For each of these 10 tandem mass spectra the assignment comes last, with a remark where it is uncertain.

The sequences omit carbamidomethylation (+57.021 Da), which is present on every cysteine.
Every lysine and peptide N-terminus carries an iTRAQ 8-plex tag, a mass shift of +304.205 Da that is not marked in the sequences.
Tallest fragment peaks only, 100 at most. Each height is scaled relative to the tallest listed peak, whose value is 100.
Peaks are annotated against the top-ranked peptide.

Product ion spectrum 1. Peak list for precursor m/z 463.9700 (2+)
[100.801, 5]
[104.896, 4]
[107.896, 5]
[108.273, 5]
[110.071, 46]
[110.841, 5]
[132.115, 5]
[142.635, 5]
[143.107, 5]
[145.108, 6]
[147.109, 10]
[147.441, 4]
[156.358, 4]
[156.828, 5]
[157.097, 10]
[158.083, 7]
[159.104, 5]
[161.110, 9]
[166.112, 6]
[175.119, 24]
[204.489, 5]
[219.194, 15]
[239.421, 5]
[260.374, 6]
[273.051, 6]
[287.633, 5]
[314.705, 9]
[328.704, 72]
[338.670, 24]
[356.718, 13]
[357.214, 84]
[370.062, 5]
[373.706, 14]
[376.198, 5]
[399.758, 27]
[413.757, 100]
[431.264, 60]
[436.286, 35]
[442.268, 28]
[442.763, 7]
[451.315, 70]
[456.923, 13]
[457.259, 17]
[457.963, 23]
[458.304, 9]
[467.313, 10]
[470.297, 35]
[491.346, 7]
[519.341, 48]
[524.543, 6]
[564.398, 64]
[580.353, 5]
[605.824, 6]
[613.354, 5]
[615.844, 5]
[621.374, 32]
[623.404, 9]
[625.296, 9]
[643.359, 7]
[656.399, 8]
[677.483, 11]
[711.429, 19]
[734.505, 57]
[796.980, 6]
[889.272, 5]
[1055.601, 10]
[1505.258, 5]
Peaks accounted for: nothing assigned
Candidate: no confident match
Measured neutral mass: 925.925 Da

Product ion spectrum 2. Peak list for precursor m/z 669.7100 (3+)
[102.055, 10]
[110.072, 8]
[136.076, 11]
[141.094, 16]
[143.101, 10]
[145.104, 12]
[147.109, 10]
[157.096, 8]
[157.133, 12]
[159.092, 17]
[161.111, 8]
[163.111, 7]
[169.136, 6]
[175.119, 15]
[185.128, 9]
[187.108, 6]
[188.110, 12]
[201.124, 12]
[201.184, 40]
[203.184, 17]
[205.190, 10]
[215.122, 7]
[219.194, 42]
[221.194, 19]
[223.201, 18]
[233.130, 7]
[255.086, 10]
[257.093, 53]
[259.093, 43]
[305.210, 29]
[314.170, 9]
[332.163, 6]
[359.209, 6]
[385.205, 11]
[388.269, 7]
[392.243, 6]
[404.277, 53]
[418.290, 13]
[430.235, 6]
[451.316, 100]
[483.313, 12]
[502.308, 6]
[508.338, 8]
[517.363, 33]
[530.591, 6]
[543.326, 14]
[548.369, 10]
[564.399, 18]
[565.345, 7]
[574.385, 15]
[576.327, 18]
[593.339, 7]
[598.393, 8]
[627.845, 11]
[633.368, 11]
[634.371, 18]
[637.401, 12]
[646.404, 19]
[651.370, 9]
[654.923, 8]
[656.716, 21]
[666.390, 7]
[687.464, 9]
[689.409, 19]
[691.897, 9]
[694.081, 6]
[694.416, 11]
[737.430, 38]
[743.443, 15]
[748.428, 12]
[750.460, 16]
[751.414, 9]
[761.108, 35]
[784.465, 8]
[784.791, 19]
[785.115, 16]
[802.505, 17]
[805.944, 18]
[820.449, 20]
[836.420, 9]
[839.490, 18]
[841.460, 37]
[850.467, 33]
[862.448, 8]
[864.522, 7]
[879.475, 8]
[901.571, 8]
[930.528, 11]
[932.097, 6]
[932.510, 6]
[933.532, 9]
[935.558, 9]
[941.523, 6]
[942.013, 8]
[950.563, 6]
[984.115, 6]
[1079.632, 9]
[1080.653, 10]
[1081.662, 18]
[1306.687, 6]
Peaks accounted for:
mz,ion
175.119,y1 +R
359.209,y3 +SP
430.235,y4 +A
543.326,y5 +L
743.443,y7 +TV
576.327,b3 +GVD
689.409,b4 +I
802.505,b5 +L
901.571,b6 +V
Candidate: GVDILVDTM(+15.99)TVLASPR 0.80
Measured neutral mass: 2006.108 Da

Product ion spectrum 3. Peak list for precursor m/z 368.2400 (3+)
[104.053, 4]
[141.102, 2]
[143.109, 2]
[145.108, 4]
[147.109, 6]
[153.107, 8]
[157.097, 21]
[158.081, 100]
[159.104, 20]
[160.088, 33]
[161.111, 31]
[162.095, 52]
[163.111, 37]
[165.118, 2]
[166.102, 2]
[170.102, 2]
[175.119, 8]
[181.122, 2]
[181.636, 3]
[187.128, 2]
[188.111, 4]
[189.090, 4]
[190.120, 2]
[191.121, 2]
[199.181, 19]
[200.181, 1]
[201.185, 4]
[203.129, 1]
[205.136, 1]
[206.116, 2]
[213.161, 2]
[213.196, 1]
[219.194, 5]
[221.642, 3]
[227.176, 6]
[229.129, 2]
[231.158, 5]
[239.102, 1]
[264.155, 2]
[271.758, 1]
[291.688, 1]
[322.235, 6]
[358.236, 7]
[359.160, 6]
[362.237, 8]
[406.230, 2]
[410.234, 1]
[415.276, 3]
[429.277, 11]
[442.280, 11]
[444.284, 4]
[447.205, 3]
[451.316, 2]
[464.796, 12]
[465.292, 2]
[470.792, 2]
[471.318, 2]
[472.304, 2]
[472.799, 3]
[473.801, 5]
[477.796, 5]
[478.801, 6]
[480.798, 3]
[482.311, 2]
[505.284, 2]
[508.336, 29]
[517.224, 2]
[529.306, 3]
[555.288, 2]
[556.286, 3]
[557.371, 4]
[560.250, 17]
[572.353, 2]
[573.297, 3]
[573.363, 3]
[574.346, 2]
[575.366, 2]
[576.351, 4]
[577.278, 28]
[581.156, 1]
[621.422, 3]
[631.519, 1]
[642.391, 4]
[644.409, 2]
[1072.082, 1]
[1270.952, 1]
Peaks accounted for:
mz,ion
175.119,y1 +R
442.280,y4 +PVA
221.642,y4^2+
529.306,y5 +S
642.391,y6 +L
231.158,b1^2+ +R
429.277,b5^2+
464.796,b6^2+ +A
229.129,y2-17
557.371,b2-17
644.409,b3-17
362.237,precursor-18^3+
Candidate: RLSPVAR 0.70
Measured neutral mass: 1101.698 Da

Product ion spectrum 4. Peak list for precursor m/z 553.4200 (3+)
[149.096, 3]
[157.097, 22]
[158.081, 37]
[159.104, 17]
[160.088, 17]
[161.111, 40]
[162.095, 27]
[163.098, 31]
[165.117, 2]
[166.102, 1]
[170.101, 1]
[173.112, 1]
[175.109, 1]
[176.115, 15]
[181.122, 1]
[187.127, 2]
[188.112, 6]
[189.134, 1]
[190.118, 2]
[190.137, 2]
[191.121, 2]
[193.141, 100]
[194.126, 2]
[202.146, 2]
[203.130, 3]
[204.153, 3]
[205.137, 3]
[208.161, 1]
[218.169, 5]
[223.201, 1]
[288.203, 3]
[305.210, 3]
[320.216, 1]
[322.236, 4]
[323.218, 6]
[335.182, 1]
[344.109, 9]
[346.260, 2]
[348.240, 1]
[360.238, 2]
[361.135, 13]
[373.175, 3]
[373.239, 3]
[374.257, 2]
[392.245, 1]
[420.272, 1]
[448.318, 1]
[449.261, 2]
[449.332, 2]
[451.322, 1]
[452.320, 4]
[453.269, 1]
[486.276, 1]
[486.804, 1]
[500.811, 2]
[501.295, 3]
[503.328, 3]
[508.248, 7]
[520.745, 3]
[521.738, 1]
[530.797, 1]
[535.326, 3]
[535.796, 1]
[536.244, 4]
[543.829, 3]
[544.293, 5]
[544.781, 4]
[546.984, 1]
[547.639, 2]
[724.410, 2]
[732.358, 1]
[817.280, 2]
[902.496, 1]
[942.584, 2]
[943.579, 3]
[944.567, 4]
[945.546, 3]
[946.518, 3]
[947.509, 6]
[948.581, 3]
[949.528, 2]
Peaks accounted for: nothing assigned
Candidate: none found
Measured neutral mass: 1657.238 Da

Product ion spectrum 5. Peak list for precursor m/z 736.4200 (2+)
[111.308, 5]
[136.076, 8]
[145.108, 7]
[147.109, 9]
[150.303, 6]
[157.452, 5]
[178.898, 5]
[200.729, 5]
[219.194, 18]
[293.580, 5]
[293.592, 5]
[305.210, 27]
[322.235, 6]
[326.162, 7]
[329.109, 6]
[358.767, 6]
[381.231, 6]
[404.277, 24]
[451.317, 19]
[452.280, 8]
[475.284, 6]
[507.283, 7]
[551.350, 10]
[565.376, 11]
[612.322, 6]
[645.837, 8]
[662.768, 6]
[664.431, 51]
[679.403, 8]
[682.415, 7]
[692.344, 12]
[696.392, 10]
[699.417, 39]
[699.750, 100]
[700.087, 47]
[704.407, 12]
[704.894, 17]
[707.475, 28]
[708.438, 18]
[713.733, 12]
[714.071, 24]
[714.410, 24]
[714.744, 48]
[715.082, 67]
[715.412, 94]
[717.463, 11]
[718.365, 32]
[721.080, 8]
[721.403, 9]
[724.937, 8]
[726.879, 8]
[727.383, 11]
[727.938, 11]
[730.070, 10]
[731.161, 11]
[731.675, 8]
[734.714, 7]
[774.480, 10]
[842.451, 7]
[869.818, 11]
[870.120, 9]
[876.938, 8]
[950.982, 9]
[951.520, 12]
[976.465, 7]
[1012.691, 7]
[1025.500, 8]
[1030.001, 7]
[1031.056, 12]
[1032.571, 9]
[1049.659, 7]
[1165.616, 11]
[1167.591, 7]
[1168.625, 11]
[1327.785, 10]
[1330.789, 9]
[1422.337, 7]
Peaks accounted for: nothing assigned
Candidate: unknown
Measured neutral mass: 1470.825 Da

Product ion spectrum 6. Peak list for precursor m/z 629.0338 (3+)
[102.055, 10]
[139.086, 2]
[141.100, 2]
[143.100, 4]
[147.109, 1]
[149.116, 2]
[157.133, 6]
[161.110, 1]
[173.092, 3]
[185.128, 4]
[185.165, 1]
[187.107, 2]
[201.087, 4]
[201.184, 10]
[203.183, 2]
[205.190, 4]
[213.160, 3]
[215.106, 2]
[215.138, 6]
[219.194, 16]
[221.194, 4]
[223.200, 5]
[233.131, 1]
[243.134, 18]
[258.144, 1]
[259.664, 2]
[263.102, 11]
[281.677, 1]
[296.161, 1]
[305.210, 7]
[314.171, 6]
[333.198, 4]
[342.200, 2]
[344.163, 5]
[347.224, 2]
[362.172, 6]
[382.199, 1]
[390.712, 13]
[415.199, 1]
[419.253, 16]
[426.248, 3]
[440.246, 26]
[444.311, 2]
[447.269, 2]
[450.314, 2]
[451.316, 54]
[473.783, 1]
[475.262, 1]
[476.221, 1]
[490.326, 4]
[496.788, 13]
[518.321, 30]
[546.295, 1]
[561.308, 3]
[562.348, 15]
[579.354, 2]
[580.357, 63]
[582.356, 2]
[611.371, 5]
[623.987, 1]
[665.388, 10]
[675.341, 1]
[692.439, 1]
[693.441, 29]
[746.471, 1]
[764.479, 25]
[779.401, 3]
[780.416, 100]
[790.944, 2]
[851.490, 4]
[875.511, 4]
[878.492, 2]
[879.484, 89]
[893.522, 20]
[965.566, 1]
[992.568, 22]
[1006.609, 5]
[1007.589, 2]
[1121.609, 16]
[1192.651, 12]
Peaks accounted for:
mz,ion
451.316,y1 +K
580.357,y2 +E
693.441,y3 +L
347.224,y3^2+
764.479,y4 +A
893.522,y5 +E
447.269,y5^2+
746.471,b3 +ERR
992.568,b5 +VM(+15.99)
496.788,b5^2+
1121.609,b6 +E
561.308,b6^2+
1192.651,b7 +A
562.348,y2-18
281.677,y2-18^2+
875.511,y5-18
296.161,int. EAL-18
314.171,int. EAL
102.055,imm. E
Candidate: ERRVM(+15.99)EALEK 0.50
Measured neutral mass: 1884.080 Da

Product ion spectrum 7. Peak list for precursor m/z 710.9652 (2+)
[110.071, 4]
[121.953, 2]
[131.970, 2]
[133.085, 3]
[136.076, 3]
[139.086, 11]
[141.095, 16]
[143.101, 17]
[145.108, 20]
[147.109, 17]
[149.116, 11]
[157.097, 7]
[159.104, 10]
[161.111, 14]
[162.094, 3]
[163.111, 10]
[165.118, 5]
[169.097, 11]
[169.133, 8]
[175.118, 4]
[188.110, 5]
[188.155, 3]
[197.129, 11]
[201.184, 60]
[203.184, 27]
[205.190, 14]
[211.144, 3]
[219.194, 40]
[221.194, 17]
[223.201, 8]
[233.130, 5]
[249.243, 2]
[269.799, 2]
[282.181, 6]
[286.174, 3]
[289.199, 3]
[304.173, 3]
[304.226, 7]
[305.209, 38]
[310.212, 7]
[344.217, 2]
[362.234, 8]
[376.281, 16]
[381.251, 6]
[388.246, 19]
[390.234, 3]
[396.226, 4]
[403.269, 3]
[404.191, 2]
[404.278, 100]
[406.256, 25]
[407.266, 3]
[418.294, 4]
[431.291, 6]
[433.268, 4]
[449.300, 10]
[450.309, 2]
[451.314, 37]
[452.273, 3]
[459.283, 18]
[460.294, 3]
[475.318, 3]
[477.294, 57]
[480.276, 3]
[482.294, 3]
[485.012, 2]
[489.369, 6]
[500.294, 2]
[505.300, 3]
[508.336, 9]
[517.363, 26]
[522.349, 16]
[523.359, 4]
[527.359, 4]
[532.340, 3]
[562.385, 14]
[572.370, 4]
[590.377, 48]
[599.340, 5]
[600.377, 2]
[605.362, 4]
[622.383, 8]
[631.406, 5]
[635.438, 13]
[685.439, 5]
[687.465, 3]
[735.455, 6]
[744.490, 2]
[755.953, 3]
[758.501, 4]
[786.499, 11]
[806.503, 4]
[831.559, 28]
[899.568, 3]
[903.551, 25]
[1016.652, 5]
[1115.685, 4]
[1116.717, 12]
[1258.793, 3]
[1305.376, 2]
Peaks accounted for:
mz,ion
451.314,y1 +K
522.349,y2 +A
635.438,y3 +L
831.559,y5 +PV
508.336,y7^2+ +AL
406.256,b1 +T
477.294,b2 +A
590.377,b3 +L
786.499,b5 +PV
899.568,b6 +L
459.283,b2-18
572.370,b3-18
449.300,a2
562.385,a3
758.501,a5
282.181,int. ALP
310.212,int. LPV
305.209,whole tag
Candidate: TALPVLAK 0.75
Measured neutral mass: 1419.916 Da

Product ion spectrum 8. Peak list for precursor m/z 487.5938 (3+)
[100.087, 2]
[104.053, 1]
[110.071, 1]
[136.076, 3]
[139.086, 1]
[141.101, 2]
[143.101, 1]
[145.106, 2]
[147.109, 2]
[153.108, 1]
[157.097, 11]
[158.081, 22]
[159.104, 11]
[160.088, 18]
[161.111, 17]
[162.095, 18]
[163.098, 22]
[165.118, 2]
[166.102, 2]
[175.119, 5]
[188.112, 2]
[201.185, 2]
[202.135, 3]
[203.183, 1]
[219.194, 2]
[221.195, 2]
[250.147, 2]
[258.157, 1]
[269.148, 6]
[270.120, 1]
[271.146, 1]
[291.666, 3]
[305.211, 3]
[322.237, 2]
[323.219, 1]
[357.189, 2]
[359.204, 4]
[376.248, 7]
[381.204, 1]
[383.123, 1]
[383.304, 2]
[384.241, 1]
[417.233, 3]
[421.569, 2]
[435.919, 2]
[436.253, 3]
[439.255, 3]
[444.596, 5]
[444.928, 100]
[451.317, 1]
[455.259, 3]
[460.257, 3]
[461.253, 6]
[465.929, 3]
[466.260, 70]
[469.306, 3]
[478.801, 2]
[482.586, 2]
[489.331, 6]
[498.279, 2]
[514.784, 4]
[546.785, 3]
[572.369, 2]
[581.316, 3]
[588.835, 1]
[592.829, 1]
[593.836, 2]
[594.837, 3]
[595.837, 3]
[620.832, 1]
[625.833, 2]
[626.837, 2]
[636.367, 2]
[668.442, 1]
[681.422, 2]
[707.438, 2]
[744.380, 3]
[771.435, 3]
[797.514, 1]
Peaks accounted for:
mz,ion
175.119,y1 +R
359.204,y3 +PS
258.157,y4^2+ +R
376.248,b1 +A
489.331,b2 +L
636.367,b3 +M(+15.99)
498.279,y4-17
572.369,b3-64
466.260,precursor-64^3+
104.053,imm. M
136.076,imm. Y
305.211,whole tag
Candidate: ALM(+15.99)YM(+15.99)RPSR 0.65
Measured neutral mass: 1459.760 Da

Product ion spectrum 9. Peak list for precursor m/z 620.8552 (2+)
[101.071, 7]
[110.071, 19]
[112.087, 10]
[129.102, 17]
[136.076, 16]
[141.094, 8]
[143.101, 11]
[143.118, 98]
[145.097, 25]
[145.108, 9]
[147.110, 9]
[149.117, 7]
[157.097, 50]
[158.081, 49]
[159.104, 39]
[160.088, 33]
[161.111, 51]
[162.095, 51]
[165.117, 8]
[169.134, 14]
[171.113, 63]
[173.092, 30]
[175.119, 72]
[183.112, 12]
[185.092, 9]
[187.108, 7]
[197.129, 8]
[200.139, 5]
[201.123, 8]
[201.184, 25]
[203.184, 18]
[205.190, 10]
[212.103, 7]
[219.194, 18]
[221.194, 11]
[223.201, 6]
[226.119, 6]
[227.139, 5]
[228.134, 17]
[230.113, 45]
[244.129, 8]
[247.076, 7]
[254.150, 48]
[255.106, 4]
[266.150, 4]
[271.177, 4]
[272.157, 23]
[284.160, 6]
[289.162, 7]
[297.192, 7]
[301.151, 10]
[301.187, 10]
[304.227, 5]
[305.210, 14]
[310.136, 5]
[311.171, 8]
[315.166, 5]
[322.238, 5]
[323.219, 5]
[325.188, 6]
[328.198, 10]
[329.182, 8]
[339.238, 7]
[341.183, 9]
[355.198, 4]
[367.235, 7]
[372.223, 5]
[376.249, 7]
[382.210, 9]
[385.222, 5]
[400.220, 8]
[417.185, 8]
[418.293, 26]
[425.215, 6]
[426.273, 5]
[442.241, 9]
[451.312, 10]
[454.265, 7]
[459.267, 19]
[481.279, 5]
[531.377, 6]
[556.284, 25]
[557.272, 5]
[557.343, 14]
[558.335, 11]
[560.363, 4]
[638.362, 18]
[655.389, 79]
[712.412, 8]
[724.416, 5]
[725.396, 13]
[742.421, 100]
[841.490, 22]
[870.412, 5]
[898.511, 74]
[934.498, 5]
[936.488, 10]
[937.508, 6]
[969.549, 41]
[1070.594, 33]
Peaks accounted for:
mz,ion
175.119,y1 +R
742.421,y5
655.389,b3 +GHR
841.490,b4 +W
969.549,b5 +Q
725.396,y5-17
481.279,b2-18
638.362,b3-17
101.071,imm. Q
110.071,imm. H
112.087,imm. R-17
Candidate: GHRWQPR 0.35
Measured neutral mass: 1239.696 Da

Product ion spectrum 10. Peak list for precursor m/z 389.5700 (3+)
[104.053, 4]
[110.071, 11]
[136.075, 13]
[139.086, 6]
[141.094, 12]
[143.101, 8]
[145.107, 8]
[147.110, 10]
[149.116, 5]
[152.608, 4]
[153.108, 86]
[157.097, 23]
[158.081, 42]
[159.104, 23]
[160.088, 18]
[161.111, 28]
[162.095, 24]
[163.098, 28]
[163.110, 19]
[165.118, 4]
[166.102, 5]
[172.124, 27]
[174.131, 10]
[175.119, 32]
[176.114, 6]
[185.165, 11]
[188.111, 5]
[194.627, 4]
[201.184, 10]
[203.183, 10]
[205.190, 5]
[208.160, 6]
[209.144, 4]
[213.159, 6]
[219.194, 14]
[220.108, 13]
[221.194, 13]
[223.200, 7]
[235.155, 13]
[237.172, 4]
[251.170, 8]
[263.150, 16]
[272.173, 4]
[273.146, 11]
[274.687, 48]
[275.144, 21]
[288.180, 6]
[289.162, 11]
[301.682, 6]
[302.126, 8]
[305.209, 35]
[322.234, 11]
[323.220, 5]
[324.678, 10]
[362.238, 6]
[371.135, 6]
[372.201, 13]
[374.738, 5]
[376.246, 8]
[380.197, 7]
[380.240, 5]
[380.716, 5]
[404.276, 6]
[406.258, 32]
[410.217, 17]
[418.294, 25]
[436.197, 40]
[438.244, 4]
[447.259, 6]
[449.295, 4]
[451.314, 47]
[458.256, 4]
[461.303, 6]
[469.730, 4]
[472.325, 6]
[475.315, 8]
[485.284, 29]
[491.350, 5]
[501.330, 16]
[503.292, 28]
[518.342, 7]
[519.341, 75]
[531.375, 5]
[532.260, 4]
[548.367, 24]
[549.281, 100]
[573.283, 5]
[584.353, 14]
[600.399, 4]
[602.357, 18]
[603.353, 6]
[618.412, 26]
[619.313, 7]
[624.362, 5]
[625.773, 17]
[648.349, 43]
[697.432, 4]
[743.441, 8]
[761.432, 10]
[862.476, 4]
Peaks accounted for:
mz,ion
175.119,y1 +R
289.162,y2 +N
436.197,y3 +M(+15.99)
549.281,y4 +L
275.144,y4^2+
648.349,y5 +V
324.678,y5^2+
761.432,y6 +L
406.258,b1 +T
519.341,b2 +L
618.412,b3 +V
372.201,y3-64
485.284,y4-64
584.353,y5-64
697.432,y6-64
501.330,b2-18
600.399,b3-18
491.350,a2
104.053,imm. M
Candidate: TLVLM(+15.99)NR 0.80
Measured neutral mass: 1165.688 Da

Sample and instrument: In terms of species, the sample is from Phaeodactylum tricornutum. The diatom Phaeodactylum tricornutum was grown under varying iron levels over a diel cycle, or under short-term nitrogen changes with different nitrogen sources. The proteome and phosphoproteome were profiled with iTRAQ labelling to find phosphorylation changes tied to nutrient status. Proteolysis: trypsin. Acquisition instrument: LTQ Orbitrap Velos.